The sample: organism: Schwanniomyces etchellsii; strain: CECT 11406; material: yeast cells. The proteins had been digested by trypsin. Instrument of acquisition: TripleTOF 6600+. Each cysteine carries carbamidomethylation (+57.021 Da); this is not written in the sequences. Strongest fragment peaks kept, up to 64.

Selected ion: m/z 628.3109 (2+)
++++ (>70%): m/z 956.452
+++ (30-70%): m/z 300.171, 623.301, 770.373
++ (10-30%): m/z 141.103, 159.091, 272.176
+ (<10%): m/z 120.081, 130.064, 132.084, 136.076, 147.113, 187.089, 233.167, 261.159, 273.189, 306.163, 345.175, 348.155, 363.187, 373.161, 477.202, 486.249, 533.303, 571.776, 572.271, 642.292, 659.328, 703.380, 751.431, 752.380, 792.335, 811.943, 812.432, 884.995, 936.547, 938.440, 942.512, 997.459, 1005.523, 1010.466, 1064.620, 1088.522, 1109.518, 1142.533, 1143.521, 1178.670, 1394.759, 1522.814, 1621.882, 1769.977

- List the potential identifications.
  - IWWFPYSEK (prob. 0.99)

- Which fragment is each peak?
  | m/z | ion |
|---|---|
| 147.11 | y1+ |
| 363.19 | y3+ |
| 623.30 | y5+ |
| 770.37 | y6+ |
| 956.45 | y7+ |
| 1142.53 | y8+ |
| 300.17 | b2+ |
| 486.25 | b3+ |
| 1109.52 | b8+ |
| 345.18 | y3-H2O+ |
| 938.44 | y7-H2O+ |
| 272.18 | a2+ |
| 348.16 | internal PYS |
| 477.20 | internal PYSE |
| 120.08 | imm. F |
| 136.08 | imm. Y |
| 159.09 | imm. W |

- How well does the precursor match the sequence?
  The computed m/z is 628.3109; the error is therefore -0.1 ppm.